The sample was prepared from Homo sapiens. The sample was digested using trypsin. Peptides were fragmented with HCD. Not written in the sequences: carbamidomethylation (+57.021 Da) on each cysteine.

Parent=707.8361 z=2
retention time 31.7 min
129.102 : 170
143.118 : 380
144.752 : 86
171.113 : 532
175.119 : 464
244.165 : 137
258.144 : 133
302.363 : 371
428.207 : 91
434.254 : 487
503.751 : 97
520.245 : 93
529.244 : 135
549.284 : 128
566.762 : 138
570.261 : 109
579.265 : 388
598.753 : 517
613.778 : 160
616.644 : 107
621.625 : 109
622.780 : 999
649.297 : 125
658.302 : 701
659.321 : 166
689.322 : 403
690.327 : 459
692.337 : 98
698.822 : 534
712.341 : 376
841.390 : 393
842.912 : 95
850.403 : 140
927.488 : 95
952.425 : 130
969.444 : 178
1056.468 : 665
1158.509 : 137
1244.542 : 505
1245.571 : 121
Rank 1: VASTSQEYDKMR
Estimated confidence: 0.99
Mods: none
Elemental formula: C58H95N17O22S
Precursor mass error: +1.3 ppm
Organism: Homo sapiens
Precursor neutral mass: 1413.658 Da
Ion assignments: {"a2": 143.12, "b2": 171.11, "y1": 175.12, "b3": 258.14, "b5-H2O": 428.21, "y3": 434.25, "y4": 549.28, "y9-H2O++": 570.26, "y9++": 579.27, "y10-H2O++": 613.78, "y10++": 622.78, "y11-H2O++": 649.30, "y11++": 658.30, "precursor-H2O++": 698.82, "y5": 712.34, "y6": 841.39, "y7-NH3": 952.43, "y7": 969.44, "y8": 1056.47, "y10": 1244.54}